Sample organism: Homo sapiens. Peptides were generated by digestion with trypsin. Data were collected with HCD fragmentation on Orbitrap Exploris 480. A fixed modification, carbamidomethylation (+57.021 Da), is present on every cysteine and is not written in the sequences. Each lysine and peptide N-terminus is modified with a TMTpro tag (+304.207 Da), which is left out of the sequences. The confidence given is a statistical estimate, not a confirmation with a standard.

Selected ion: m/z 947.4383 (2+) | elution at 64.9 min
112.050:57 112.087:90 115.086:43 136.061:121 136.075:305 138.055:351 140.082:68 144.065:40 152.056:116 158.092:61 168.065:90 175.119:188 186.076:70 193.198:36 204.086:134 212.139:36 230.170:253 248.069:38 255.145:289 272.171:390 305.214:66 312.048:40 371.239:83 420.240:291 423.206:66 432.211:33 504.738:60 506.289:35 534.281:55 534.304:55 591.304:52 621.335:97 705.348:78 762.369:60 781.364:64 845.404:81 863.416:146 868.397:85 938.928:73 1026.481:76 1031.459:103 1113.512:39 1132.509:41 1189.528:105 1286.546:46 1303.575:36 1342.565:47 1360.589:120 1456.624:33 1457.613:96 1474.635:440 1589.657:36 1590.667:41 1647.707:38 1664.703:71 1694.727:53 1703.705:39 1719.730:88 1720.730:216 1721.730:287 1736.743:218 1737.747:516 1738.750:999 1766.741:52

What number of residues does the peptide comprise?
14 residues in total.

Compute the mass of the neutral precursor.
1892.862 Da. Working: subtract the proton mass 1.00728 from the m/z, then multiply by 2.

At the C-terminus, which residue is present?
That is arginine (R).

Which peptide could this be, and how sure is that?
DNGNGTYSCSYVPR
Probability: 99%

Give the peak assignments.
y13 (1474.635) | y2 (272.171) | Imm-Y (136.075) | b1 (420.240) | y2-NH3 (255.145) | y1 (175.119) | b6 (863.416) | y10 (1189.528) | y8 (1031.459) | y5 (621.335) | y13-NH3 (1457.613) | Imm-R-NH3 (112.087) | y7 (868.397) | y3 (371.239) | b6-H2O (845.404) | b4 (705.348) | b7 (1026.481) | parent-NH3²⁺ (938.928) | intact tag (305.214) | y6 (781.364) | y1-NH3 (158.092) | b5 (762.369) | y4 (534.304) | b2 (534.281) | b3 (591.304) | b10-H2O (1342.565) | y11-NH3 (1286.546) | y9 (1132.509) | b8 (1113.512) | int SC (248.069) | y11 (1303.575) | a2 (506.289) | y13-H2O (1456.624)

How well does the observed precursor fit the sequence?
Error in ppm: -1.4 (calculated m/z 947.4397).

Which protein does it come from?
Filamin-A (FLNA, P21333), residues 725 to 738.

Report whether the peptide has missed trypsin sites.
No.